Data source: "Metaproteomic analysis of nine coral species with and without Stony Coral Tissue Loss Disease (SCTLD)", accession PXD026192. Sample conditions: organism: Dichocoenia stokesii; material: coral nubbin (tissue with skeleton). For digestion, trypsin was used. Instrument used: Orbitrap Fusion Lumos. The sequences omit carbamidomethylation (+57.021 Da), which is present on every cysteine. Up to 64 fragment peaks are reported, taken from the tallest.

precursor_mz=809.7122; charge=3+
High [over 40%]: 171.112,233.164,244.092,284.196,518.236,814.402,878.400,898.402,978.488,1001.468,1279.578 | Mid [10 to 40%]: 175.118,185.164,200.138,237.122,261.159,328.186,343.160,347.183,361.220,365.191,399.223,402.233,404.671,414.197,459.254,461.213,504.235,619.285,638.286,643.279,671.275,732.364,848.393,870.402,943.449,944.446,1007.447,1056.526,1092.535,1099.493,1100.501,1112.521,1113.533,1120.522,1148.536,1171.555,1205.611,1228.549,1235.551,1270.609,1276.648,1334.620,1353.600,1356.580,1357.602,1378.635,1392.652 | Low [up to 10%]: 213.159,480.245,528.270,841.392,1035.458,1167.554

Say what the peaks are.
b8 = 898.402 | b9^2 = 518.236 | y10 = 1001.468 | b11 = 1279.578 | y5 = 459.254 | b10 = 1148.536 | a2 = 200.138 | y6 = 619.285 | y9 = 944.446 | y7 = 732.364 | y4 = 402.233 | b6 = 638.286 | y20^2 = 1100.501 | y13 = 1392.652 | b3-H2O = 347.183 | b3 = 365.191 | a8 = 870.402 | b9 = 1035.458

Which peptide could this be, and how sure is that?
1. NIHGDTPYHIMFGPDICGPGTK (prob. 99%)